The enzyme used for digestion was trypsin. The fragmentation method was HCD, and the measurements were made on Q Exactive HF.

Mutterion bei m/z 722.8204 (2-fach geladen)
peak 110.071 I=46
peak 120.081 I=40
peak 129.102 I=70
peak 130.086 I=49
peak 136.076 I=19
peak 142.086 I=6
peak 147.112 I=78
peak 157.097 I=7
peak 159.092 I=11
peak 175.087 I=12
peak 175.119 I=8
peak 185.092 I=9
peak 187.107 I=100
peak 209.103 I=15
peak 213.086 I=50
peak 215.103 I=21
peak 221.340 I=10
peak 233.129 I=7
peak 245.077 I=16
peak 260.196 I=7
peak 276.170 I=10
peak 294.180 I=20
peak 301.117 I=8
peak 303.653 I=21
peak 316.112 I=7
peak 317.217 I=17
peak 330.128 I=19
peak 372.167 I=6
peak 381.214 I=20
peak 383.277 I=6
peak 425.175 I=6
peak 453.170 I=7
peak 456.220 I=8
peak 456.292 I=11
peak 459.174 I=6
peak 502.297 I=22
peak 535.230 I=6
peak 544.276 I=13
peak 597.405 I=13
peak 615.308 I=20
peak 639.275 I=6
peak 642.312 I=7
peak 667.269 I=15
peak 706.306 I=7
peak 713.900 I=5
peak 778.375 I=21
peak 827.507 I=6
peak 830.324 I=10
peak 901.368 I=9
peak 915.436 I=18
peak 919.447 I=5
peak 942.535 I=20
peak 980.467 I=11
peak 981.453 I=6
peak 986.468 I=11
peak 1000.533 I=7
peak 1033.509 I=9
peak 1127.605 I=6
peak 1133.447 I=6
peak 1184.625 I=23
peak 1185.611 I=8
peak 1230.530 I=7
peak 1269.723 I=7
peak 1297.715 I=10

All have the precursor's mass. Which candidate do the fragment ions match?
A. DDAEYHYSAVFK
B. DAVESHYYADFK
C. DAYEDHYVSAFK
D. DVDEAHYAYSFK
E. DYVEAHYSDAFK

The answer is D, DVDEAHYAYSFK. The b and y ions that match come to 2 for A, 3 for B, 2 for C, 15 for D and 2 for E.

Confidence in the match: 99%
Fragment assignments:
* 147.112 = y1 +K
* 294.180 = y2 +F
* 381.214 = y3 +S
* 544.276 = y4 +Y
* 615.308 = y5 +A
* 778.375 = y6 +Y
* 915.436 = y7 +H
* 986.468 = y8 +A
* 1230.530 = y10 +DE
* 215.103 = b2 +DV
* 330.128 = b3 +D
* 459.174 = b4 +E
* 667.269 = b6 +AH
* 830.324 = b7 +Y
* 901.368 = b8 +A
* 129.102 = y1-H2O
* 130.086 = y1-NH3
* 276.170 = y2-H2O
* 1133.447 = b10-H2O
* 187.107 = a2
* 639.275 = a6
* 209.103 = internal AH
* 245.077 = internal DE
* 316.112 = internal DEA
* 372.167 = internal AHY
* 453.170 = internal DEAH
* 535.230 = internal HYAY
* 110.071 = Imm-H
* 120.081 = Imm-F
* 136.076 = Imm-Y